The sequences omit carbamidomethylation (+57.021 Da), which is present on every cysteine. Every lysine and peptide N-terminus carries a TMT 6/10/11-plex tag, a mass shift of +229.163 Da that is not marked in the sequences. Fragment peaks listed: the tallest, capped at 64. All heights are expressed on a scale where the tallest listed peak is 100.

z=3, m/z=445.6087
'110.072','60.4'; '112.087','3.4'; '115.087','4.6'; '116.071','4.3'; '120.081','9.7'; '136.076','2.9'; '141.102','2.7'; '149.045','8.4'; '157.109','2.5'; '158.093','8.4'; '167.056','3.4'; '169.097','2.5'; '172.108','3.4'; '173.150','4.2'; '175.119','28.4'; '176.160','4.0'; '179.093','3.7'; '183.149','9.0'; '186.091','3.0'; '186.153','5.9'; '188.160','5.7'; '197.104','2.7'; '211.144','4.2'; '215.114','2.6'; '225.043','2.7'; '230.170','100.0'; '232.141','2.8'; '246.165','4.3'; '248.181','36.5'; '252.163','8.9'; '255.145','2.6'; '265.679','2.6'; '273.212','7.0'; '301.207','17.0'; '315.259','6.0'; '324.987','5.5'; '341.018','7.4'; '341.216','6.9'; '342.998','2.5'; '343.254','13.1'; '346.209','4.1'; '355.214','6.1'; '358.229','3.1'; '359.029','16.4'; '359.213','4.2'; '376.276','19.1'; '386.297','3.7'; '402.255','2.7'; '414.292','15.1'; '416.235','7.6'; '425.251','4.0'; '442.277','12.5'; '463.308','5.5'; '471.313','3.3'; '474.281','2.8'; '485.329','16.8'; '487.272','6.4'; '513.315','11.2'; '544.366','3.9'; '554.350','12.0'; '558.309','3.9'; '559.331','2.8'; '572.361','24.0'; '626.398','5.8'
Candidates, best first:
1) AIASHLAPLGR, probability 0.99
Modified residues: only the fixed ones
Molecular formula: C57[13C]4H104N17[15N]O15
Mass error: +0.7 ppm
Bond coverage: 9 of 10
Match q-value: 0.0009
Measured neutral mass: 1333.804 Da
Labelled peaks:
- 110.072: Imm-H
- 112.087: Imm-R-NH3
- 157.109: y1-H2O
- 158.093: y1-NH3
- 175.119: y1
- 215.114: y2-NH3
- 230.170: intact tag
- 232.141: y2
- 273.212: a1
- 301.207: b1
- 346.209: b5-H2O 2+
- 355.214: b5 2+
- 386.297: a2
- 414.292: b2
- 425.251: y4-NH3
- 442.277: y4
- 485.329: b3
- 513.315: y5
- 544.366: a4
- 554.350: b4-H2O
- 572.361: b4
- 626.398: y6

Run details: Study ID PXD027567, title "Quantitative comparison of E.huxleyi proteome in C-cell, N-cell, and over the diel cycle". The sample material stems from Emiliania huxleyi. Quantitative TMT proteomics of whole-cell Emiliania huxleyi proteome over a 24 hour light/dark cycle, and comparing calcifying C-cells with non-calcifying N-cells. The design samples time points across the diel cycle. For digestion, trypsin was used. The instrument in this experiment was Q Exactive HF; ions were fragmented by HCD.